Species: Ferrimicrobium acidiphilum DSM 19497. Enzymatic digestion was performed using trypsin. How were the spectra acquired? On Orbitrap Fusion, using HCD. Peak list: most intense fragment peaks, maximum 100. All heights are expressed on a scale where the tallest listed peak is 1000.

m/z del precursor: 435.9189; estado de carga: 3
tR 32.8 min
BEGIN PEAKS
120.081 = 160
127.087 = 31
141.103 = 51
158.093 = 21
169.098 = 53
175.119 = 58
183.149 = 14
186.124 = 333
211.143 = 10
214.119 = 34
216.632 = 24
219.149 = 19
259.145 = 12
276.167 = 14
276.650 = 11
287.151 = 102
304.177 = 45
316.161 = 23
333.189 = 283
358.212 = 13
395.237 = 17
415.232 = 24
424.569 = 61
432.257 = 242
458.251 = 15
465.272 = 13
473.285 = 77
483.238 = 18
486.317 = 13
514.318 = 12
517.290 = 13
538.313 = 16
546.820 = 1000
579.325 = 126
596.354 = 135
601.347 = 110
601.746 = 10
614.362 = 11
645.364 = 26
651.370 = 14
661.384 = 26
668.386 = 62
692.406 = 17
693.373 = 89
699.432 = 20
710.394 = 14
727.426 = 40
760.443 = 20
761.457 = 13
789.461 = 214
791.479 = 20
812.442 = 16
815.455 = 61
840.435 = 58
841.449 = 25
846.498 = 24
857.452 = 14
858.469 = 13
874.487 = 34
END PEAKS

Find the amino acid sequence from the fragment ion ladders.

Precursor neutral mass is 1304.735 Da (m/z 435.9189, charge state 3+).

The y ladder begins at 19.018 (water plus a proton) and is read from the C-terminus:
y1 175.119: +156.101 = R
y2 276.167: +101.048 = T
y3 333.189: +57.022 = G
y4 432.257: +99.068 = V
y5 579.325: +147.068 = F
y6 692.406: +113.081 = L/I
y7 789.461: +97.055 = P
MH+ exceeds the last y ion by 516.28, corresponding to an unread stretch

Start at 1.007 (a proton) and follow the b series from the N-terminus:
b2 214.119: +213.112 = a gap that could be G + R, or N + V
b4 517.290: +303.171 = a gap that could be F + R
b6 727.426: +210.136 = a gap that could be L/I + P
b7 874.487: +147.061 = F

What the steps support is [gap 213.112][gap 303.171]PLFVGTR; they leave the rest open. I and L are not distinguished.

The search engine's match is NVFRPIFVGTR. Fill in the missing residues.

The gap of 213.112 is NV, calculated 213.111.
The gap of 303.171 is FR, calculated 303.170.
Peptide mass: 1304.735 Da (calculated).

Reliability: almost certain
Annotation: 120.081 F immonium; 158.093 y1-NH3; 175.119 y1; 183.149 int PI-CO; 186.124 a2; 211.143 int PI; 214.119 b2; 216.632 y4++; 259.145 b4++; 276.167 y2; 304.177 int FR; 316.161 y3-NH3; 333.189 y3; 358.212 int PIF; 395.237 y7++; 415.232 y4-NH3; 432.257 y4; 473.285 y8++; 514.318 int FRPI; 517.290 b4; 546.820 y9++; 579.325 y5; 596.354 y10++; 692.406 y6; 699.432 a6; 710.394 b6-NH3; 727.426 b6; 789.461 y7; 846.498 a7; 874.487 b7